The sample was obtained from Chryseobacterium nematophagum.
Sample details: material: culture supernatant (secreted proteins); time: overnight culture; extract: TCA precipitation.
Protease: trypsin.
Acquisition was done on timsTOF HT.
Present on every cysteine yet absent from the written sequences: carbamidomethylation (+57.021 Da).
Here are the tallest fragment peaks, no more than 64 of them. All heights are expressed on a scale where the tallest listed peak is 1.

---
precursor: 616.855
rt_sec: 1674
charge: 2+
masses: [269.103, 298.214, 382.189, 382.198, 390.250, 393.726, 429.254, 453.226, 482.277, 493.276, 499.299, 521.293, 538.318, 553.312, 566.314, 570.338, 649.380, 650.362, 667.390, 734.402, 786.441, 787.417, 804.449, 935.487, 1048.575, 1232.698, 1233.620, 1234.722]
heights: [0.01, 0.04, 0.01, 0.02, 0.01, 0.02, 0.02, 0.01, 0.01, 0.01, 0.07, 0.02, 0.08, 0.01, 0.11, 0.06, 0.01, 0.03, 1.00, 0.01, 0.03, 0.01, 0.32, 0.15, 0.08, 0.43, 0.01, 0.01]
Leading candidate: AIIMHPAPINR
Certainty: 99%
Modified residues: none
Backbone bonds with an ion: 6 of 10
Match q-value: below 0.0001
From protein: Aspartate carbamoyltransferase (pyrB, A0A3M7TGF5)
Observed mass: 1231.695 Da
Order not fixed by the main ion series: A1-I2, P8-R11
Interpreted peaks: y6 667.39 | parent 1232.70 | y7 804.45 | y8 935.49 | b5 566.31 | a5 538.32 | y9 1048.58 | y4 499.30 | y5 570.34 | b3 298.21 | y6-NH3 650.36 | b4 429.25 | y4-NH3 482.28 | int(IMH) 382.19 | b7 734.40 | y5-NH3 553.31 | y7-NH3 787.42 | int(PAPIN) 493.28